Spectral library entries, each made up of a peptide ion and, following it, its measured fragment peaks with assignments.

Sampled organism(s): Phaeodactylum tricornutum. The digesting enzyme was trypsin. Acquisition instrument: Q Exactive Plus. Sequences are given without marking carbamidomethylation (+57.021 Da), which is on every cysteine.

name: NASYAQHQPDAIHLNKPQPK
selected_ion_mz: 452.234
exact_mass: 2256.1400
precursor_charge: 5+
mzs: [158.091,173.127,175.118,178.085,181.059,183.112,185.163,186.086,187.143,197.127,198.086,201.122,207.112,215.137,223.106,226.118,226.153,239.065,244.164,248.113,249.097,251.101,251.149,266.122,274.891,284.122,289.632,303.211,314.111,321.188,332.123,337.158,381.176,392.199,408.210,417.254,435.212,435.713,465.217,469.275,471.231,481.281,516.290,520.264,520.765,534.260,541.627,573.339,577.307,578.642,627.831,630.852,645.331,679.377,711.409,734.895,783.387,824.494,869.416,870.419,940.450,941.460,961.551,1040.522]
intensities: [660,351,815,187,315,191,308,206,452,178,234,364,236,197,999,406,297,248,939,176,377,235,228,463,239,177,175,271,195,172,333,172,184,483,363,397,252,332,207,410,551,448,301,239,577,197,269,223,306,177,223,281,350,266,308,188,263,303,168,245,221,500,241,210]
annotation: ["a2",null,null,null,null,null,null,"b2",null,null,null,null,null,null,null,null,"y2-H2O",null,"y2",null,null,null,null,null,null,"int. PDA",null,null,null,"y8+++",null,"int. AQH",null,null,null,null,null,null,"int. AQHQ","y4",null,"y8++",null,null,null,"int. PDAIH","y14+++","y10++",null,null,null,"y11++",null,"y12++","y6","y13-NH3++",null,"y7",null,null,null,null,"y8",null]
Assignment confidence: almost certain

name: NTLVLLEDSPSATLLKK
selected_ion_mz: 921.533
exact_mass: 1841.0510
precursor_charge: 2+
mzs: [129.065,129.102,130.085,136.075,143.117,147.112,155.080,159.090,171.075,175.119,183.112,183.148,185.164,188.102,193.096,197.127,198.087,199.179,200.138,201.122,213.085,213.158,215.138,216.097,226.117,242.184,275.206,283.175,301.186,311.170,312.153,314.206,329.180,339.164,358.158,388.290,410.239,428.247,470.259,501.375,523.322,524.314,541.333,602.420,637.389,670.368,857.543,904.443,944.577,985.581,1004.505,1059.601,1085.494,1086.496,1170.631,1188.648,1190.627,1257.590,1258.580,1301.727,1397.782,1414.809,1427.763,1513.883]
intensities: [59,557,110,404,119,192,54,65,115,260,64,54,151,110,55,123,240,127,61,123,54,231,195,904,60,62,145,122,370,390,55,63,999,57,160,125,103,749,63,136,131,56,169,106,55,53,243,110,335,53,68,379,61,158,127,644,118,111,117,635,55,652,133,233]
annotation: [null,"y1-H2O","y1-NH3",null,null,"y1",null,null,null,null,null,null,"int. LV-CO","a2",null,"int. TL-H2O","b2-H2O",null,null,null,null,"int. LV","int. TL","b2",null,"int. LK","y2",null,"a3","b3-H2O","b3-NH3","int. TLV","b3",null,"int. LED","y3","b4-H2O","b4","int. PSATL","y4","b5-H2O",null,"b5","y5","b6-NH3",null,"y8",null,"y9",null,null,"y10",null,null,"y11-H2O","y11",null,null,null,"y12","y13-NH3","y13",null,"y14"]
Assignment confidence: almost certain

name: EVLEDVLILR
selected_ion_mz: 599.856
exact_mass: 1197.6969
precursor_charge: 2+
mzs: [84.045,84.081,86.097,101.071,102.055,110.071,120.081,129.102,130.086,136.075,143.118,147.112,156.102,157.133,158.092,159.076,159.092,171.112,175.119,183.112,183.149,185.128,185.164,187.107,197.128,201.123,207.112,211.107,211.143,213.159,215.139,227.173,229.118,240.134,242.150,243.133,244.165,245.076,258.144,271.176,288.203,296.195,298.175,306.159,311.169,324.191,328.186,329.181,342.203,343.197,344.144,358.161,401.287,457.228,482.306,514.370,568.262,570.311,613.439,728.464,758.347,839.494,857.506,970.591]
intensities: [72,95,999,48,128,76,289,139,23,89,80,39,34,27,35,24,22,41,229,172,30,27,37,29,26,571,23,67,23,32,91,26,239,33,25,116,24,29,28,30,101,22,38,70,49,57,25,30,27,24,31,103,119,32,32,205,27,24,227,331,208,73,355,312]
annotation: ["imm E-H2O",null,"imm L/I",null,"a1",null,null,null,null,null,null,null,null,null,"y1-NH3",null,null,null,"y1",null,null,null,"int. VL-CO",null,null,"a2",null,"b2-H2O",null,"int. VL","int. LE-CO","int. LI","b2",null,null,"int. LE",null,"int. ED",null,"y2-NH3","y2",null,null,null,null,"b3-H2O","int. DVL",null,"b3",null,"int. EDV","int. LED","y3","int. VLED",null,"y4","b5-H2O",null,"y5","y6",null,"y7-H2O","y7","y8"]
Assignment confidence: almost certain

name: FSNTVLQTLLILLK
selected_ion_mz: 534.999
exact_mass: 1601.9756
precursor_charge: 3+
mzs: [120.081,129.102,130.085,147.112,173.129,199.180,207.113,227.175,260.194,328.221,340.256,373.275,420.180,432.185,450.198,486.363,531.254,599.446,813.577]
intensities: [999,174,91,177,90,99,101,371,107,160,133,306,84,142,135,143,129,152,133]
annotation: ["imm F","y1-H2O","y1-NH3","y1",null,"int. LL-CO","a2","int. LL","y2","int. TLL","int. LLI","y3",null,"b4-H2O","b4","y4","b5-H2O","y5","y7"]
Assignment confidence: almost certain

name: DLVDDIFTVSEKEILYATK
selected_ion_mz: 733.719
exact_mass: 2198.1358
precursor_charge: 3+
mzs: [159.092,169.097,169.133,171.112,175.118,183.112,183.148,185.164,201.122,201.142,205.154,207.112,208.138,211.142,212.138,229.117,230.150,231.059,235.106,237.435,243.144,248.160,249.123,257.159,271.151,285.155,319.195,325.990,330.127,331.135,344.143,376.190,378.589,415.218,464.249,482.258,595.349,637.339,673.310,691.379,700.384,751.368,752.370,764.914,765.417,936.985,986.030,1181.639,1280.715,1281.695,1290.090,1381.738,1382.766,1528.816,1696.762]
intensities: [23,22,25,36,45,40,29,23,999,20,24,21,21,22,36,399,25,27,23,20,23,105,27,114,20,35,35,20,124,24,97,30,20,27,22,39,32,36,23,34,33,29,36,34,40,91,34,109,38,26,28,37,32,31,26]
annotation: [null,null,null,null,null,null,null,null,"a2",null,null,"int. YA-CO",null,null,null,"b2","y2-H2O","int. DD","int. YA",null,null,"y2","int. FT",null,null,null,"y3",null,"int. VDD",null,"int. DDI",null,null,null,"y4-H2O","y4","y5",null,null,"y12++",null,null,null,"y13++","y13++ 13C",null,"y17++","y10","y11",null,null,"y12",null,"y13",null]
Assignment confidence: almost certain

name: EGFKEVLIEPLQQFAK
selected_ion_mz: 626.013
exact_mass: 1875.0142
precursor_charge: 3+
mzs: [129.102,130.086,136.075,147.112,159.076,159.091,169.133,171.112,175.118,183.148,187.071,197.127,199.180,201.122,211.143,215.138,218.149,242.149,243.132,244.091,244.164,247.073,257.122,272.170,310.210,339.201,365.217,387.161,394.142,416.238,467.258,470.295,476.246,493.273,555.252,573.262,578.289,591.274,603.323,604.303,614.328,621.332,622.403,642.400,672.331,685.366,686.349,690.342,734.417,757.418,758.411,767.404,785.415,803.426,831.467,847.540,898.498,916.508,942.498,960.507,970.565,1041.601,1057.674,1140.672]
intensities: [471,114,274,218,232,124,330,70,140,324,221,475,78,83,189,80,121,90,105,265,116,115,77,217,120,252,144,68,80,393,186,102,94,165,104,211,68,106,98,188,103,271,121,74,211,68,91,274,275,88,89,68,387,496,999,81,83,117,164,104,172,239,160,82]
annotation: ["y1-H2O","y1-NH3",null,"y1","a2",null,null,null,null,"int. PL-CO","b2",null,null,"y2-NH3","int. PL","int. IE-CO","y2","int. LQ","int. IE",null,null,null,"int. QQ",null,null,"int. PLQ","y3",null,null,"y7++","int. PLQQ","int. KEVL","y4-NH3","y4",null,"b5-H2O",null,"b5",null,"y5-NH3","int. PLQQF","y5",null,null,"b6-H2O","int. PLQQFA",null,"b6","y6",null,null,null,"b7-H2O","b7","y7",null,"b8-H2O","b8","y8-H2O","y8",null,null,null,null]
Assignment confidence: almost certain